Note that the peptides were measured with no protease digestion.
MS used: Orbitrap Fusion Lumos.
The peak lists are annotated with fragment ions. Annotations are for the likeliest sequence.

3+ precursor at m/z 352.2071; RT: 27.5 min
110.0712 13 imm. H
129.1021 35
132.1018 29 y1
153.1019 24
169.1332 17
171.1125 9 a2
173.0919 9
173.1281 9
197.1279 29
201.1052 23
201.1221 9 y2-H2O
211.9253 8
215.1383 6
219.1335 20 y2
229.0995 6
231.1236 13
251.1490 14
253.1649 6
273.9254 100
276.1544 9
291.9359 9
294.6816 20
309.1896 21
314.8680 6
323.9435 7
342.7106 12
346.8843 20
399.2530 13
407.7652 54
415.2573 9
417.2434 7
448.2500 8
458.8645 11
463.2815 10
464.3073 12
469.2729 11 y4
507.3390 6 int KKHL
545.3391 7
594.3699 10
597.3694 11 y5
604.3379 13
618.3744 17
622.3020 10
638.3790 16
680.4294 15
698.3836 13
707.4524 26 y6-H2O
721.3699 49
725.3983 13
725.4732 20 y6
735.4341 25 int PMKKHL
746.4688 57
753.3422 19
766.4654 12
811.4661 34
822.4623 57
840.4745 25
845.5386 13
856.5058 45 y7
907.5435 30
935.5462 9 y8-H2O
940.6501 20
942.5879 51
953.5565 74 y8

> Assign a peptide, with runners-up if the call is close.
TPMKKHLSL
Conf.: 0.99

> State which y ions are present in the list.
y1, y2, y4, y5, y6, y7 and y8.